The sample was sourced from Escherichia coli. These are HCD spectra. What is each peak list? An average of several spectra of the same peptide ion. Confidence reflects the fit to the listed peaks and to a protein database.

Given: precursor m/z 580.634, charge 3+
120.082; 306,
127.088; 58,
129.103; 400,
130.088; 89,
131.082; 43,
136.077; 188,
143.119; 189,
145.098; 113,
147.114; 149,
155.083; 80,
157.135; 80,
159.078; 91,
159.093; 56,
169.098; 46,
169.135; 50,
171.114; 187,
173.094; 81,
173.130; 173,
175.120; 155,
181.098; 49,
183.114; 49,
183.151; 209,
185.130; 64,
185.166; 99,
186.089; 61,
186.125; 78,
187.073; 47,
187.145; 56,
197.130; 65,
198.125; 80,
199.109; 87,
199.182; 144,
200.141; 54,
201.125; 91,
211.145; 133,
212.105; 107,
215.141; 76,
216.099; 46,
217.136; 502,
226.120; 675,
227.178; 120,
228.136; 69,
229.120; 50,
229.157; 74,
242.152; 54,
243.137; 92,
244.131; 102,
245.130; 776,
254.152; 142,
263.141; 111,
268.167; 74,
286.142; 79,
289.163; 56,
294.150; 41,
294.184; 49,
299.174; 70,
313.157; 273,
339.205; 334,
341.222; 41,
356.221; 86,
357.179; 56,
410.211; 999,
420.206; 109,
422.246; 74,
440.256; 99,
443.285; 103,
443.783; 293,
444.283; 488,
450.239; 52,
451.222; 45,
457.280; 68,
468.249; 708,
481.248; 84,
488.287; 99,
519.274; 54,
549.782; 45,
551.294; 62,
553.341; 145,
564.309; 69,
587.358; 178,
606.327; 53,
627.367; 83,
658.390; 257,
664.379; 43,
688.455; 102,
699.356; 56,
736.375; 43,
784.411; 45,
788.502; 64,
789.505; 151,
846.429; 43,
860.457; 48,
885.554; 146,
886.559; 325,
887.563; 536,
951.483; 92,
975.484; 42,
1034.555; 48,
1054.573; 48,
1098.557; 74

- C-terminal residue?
  That is lysine (K).

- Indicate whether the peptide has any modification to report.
  Yes, modified as follows: oxidation on M15.

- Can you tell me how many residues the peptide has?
  It has 16 residues.

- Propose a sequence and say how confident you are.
  - ATGLDALFDATIKEM[Oxidation]K, 98%

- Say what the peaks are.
  147.11 is y1, 294.15 is y2, 551.29 is y4, 664.38 is y5, 951.48 is y8, 1098.56 is y9, 549.78 is y9++, 606.33 is y10++, 699.36 is y12++, 784.41 is y14++, 173.09 is b2, 975.48 is b10, 129.10 is y1-H2O, 130.09 is y1-NH3, 1034.56 is y9-CH4SO, 155.08 is b2-H2O, 145.10 is a2, 120.08 is immonium F

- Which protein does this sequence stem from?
  Phosphopentomutase (deoB, P0A6K6), residues 275 to 290.

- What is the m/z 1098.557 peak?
  m/z: 1098.557 | Ion: y9 | Description: the last 9 residues (FDATIKEMK), charge 1+

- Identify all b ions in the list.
  b2 and b10.

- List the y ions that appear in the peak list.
  y1, y2, y4, y5, y8, y9, y10, y12 and y14.